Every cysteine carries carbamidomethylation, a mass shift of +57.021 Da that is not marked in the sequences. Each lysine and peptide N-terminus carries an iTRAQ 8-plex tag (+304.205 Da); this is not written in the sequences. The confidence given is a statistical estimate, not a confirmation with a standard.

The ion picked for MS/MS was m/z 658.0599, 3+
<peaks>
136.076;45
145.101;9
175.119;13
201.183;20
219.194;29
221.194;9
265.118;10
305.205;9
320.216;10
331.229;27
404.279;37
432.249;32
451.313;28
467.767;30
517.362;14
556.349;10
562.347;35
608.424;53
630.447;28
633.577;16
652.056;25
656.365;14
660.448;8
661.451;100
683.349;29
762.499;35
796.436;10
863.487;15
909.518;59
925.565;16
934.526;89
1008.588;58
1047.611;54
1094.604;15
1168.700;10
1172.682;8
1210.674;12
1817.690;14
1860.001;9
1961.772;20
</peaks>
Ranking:
1. SVAPFGALYTPLK | 0.98
Calculated mass: 1971.1655 Da; Precursor mass error: -3.8 ppm; Share of listed intensity explained: 46%; Cleavages seen: 7 of 12; Measured neutral mass: 1971.158 Da; Order taken from the database: S1-A3, P4-G6, P11-L12
Peak annotations: 136.08 -> immonium Y, 265.12 -> int. YT, 331.23 -> y3^2, 451.31 -> y1, 562.35 -> b3, 652.06 -> p-18^3, 661.45 -> y3, 762.50 -> y4, 863.49 -> b6, 925.57 -> y5, 934.53 -> b7, 1047.61 -> b8, 1210.67 -> b9

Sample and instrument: The material is from Phaeodactylum tricornutum. Experimental condition: material: cells; fraction: fraction 1. Spectra were acquired on LTQ Orbitrap Velos.